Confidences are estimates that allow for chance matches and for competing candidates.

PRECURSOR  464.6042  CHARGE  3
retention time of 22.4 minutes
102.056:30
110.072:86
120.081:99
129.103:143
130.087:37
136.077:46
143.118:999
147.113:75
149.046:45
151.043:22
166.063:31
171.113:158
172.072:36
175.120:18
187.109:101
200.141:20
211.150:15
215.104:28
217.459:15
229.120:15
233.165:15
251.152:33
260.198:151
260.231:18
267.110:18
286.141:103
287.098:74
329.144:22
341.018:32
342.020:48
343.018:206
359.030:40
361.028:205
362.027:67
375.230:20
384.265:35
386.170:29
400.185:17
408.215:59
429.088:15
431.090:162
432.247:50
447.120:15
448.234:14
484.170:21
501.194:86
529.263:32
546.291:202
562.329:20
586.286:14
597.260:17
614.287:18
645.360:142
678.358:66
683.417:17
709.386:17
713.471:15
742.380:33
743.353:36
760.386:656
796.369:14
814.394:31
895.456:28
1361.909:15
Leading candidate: KAIAIGEFDTAKK (probable, 90%)
Calculated monoisotopic mass: 1390.7820 Da; Precursor mass error: +6.3 ppm; Share of listed intensity explained: 11%; From protein: Mitochondrial outer membrane protein OM45 (OM45, P16547)
Fragment matches:
mz,ion
102.056,E immonium
120.081,F immonium
129.103,y1-H2O
130.087,y1-NH3
147.113,y1
200.141,b2
384.265,b4
448.234,y8 2+
562.329,y5
683.417,b7
709.386,y6
895.456,y8

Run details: Sample from Saccharomyces cerevisiae. Sample details: material: mitochondria; genotype: wild type; method: Orbitrap Exploris 480, DDA positive mode. The enzyme used for digestion was trypsin. The fragmentation method was HCD.